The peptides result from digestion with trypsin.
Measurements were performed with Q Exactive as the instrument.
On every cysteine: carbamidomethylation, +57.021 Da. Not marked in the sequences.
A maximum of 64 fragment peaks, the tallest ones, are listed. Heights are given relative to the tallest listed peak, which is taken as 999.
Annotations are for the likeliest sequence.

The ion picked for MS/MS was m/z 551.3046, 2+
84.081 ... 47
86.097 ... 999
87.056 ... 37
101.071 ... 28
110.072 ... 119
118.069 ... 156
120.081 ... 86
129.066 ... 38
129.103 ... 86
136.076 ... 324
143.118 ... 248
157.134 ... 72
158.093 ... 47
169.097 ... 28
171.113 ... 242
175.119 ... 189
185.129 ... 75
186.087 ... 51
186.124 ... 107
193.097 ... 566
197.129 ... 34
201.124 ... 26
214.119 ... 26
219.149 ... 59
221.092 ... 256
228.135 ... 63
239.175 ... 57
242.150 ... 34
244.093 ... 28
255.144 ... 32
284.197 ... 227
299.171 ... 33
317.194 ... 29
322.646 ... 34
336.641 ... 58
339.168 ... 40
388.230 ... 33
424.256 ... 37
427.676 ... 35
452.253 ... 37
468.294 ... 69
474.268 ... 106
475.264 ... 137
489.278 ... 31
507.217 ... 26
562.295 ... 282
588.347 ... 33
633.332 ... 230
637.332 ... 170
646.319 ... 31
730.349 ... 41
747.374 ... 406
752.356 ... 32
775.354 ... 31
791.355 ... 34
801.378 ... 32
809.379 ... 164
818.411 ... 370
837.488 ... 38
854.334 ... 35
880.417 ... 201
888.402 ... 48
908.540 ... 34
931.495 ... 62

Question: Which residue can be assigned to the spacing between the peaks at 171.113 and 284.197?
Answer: The gap is 113.084, which matches leucine or isoleucine (L/I), residue mass 113.084.

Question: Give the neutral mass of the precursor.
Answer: 1100.595 Da, the result of (m/z minus 1.00728) times 2.

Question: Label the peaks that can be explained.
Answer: 175.12 -> y1 +R, 317.19 -> y3 +AA, 388.23 -> y4 +A, 475.26 -> y5 +S, 562.30 -> y6 +S, 633.33 -> y7 +A, 747.37 -> y8 +N, 818.41 -> y9 +A, 931.50 -> y10 +L, 171.11 -> b2 +GL, 284.20 -> b3 +L, 158.09 -> y1-NH3, 730.35 -> y8-NH3, 801.38 -> y9-NH3, 452.25 -> b5-NH3, 143.12 -> a2, 157.13 -> internal LA-CO, 185.13 -> internal LA, 186.09 -> internal AN, 214.12 -> internal AAA, 299.17 -> internal LAN, 86.10 -> Imm-L/I, 87.06 -> Imm-N

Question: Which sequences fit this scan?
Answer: GLLANASSAAAR
How sure: 99%